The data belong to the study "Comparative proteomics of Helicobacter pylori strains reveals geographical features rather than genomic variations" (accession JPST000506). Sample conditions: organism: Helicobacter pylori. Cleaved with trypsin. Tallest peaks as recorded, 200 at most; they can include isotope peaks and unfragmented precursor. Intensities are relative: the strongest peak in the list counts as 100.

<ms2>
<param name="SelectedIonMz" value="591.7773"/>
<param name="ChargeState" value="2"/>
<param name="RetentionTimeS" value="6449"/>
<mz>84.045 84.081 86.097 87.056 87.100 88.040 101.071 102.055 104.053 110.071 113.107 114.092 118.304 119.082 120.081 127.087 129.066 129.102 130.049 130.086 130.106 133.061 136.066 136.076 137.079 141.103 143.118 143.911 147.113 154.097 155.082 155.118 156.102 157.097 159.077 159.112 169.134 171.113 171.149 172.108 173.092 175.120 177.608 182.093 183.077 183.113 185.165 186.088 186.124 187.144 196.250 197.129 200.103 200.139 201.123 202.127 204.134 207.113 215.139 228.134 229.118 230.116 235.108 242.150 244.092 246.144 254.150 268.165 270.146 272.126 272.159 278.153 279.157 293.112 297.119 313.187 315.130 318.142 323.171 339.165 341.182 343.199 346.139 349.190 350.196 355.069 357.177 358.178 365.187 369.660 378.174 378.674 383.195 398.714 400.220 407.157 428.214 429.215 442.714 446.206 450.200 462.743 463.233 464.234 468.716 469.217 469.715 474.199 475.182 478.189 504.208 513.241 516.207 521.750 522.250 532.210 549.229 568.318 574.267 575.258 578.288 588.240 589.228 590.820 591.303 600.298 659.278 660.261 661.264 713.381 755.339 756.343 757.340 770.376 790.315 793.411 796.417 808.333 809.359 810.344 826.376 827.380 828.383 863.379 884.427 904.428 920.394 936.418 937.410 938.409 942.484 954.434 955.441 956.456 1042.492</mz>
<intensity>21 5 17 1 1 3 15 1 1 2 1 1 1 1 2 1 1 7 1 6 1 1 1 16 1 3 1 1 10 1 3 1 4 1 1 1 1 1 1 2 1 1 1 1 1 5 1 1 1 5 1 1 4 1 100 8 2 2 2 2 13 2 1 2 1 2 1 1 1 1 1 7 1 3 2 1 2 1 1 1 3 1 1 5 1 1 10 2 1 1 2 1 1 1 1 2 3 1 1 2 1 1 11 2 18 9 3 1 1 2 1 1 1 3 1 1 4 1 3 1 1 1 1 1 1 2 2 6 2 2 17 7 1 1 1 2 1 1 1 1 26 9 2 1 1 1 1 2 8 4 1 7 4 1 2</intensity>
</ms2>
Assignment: DIQAYENAMK (0.55); or DLQAYENAMK (0.40)
Neutral mass: 1181.540 Da
Fragment annotation (first sequence):
* 84.05 = immonium E-H2O
* 84.08 = immonium K-NH3
* 86.10 = immonium L/I
* 87.06 = immonium N
* 87.10 = immonium L/I iso1
* 88.04 = a1+
* 101.07 = immonium Q
* 102.06 = immonium E
* 104.05 = immonium M
* 129.10 = y1-H2O+
* 130.09 = y1-NH3+
* 130.11 = y1-H2O+ iso1
* 136.08 = immonium Y
* 137.08 = immonium Y iso1
* 147.11 = y1+
* 172.11 = int(QA-CO)
* 186.09 = int(NA)
* 200.10 = int(QA)
* 201.12 = a2+
* 202.13 = a2+ iso1
* 207.11 = int(AY-CO)
* 229.12 = b2+
* 235.11 = int(AY)
* 242.15 = int(IQ)
* 244.09 = int(EN)
* 278.15 = y2+
* 279.16 = y2+ iso1
* 293.11 = int(YE)
* 297.12 = int(ENA-H2O)
* 313.19 = int(IQA)
* 315.13 = int(ENA)
* 339.17 = b3-H2O+
* 349.19 = y3+
* 350.20 = y3+ iso1
* 357.18 = b3+
* 358.18 = b3+ iso1
* 369.66 = y6-NH3++
* 378.17 = y6++
* 378.67 = y6++ iso1
* 400.22 = a4+
* 407.16 = int(YEN)
* 428.21 = b4+
* 429.22 = b4+ iso1
* 446.21 = y4-NH3+
* 463.23 = y4+
* 464.23 = y4+ iso1
* 468.72 = y8-H2O++
* 469.22 = y8-H2O++ iso1
* 469.72 = y8-H2O++ iso2
* 574.27 = y5-H2O+
* 755.34 = y6+
* 756.34 = y6+ iso1
* 757.34 = y6+ iso2
* 826.38 = y7+
* 827.38 = y7+ iso1
* 828.38 = y7+ iso2
* 936.42 = y8-H2O+
* 937.41 = y8-NH3+
* 938.41 = y8-NH3+ iso1
* 954.43 = y8+
* 955.44 = y8+ iso1